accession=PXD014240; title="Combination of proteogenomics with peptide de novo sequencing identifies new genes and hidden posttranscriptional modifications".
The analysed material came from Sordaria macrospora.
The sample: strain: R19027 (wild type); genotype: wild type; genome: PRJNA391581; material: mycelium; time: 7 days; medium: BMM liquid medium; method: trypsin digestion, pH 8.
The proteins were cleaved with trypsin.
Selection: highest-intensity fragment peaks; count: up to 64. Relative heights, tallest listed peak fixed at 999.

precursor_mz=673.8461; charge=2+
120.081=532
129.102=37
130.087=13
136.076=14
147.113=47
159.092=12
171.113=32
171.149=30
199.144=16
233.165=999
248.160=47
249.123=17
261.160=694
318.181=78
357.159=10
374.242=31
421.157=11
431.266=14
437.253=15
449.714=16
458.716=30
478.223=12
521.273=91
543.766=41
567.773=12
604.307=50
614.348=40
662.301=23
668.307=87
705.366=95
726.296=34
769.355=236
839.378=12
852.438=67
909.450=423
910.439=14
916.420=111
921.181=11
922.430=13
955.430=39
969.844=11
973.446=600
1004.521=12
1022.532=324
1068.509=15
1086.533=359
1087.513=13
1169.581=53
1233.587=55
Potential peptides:
* IFLGFTM(ox)C(cam)LTK, 99%
PTMs: oxidation on M7 and carbamidomethylation on C8 | Calculated mass: 1345.6774 Da | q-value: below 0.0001 | Source protein: Gamma interferon inducible lysosomal thiol reductase (SMACR_07058, A0A8S8ZDU8) | Position in protein: 244-254
Ions assigned: [(120.081, "imm. F"), (129.102, "y_1-H2O"), (130.087, "y_1-NH3"), (147.113, "y_1"), (171.113, "internal LG"), (233.165, "a_2"), (248.160, "y_2"), (249.123, "internal FT"), (261.160, "b_2"), (318.181, "internal FLG"), (374.242, "b_3"), (421.157, "internal M(ox)C(cam)L"), (431.266, "b_4"), (449.714, "y_7-H2O^2"), (458.716, "y_7^2"), (478.223, "y_8-H2O^2"), (521.273, "y_4"), (543.766, "y_9^2"), (604.307, "y_5-CH4SO"), (668.307, "y_5"), (769.355, "y_6"), (909.450, "y_8-CH4SO"), (916.420, "y_7"), (955.430, "y_8-H2O"), (973.446, "y_8"), (1022.532, "y_9-CH4SO"), (1068.509, "y_9-H2O"), (1086.533, "y_9"), (1233.587, "y_10")]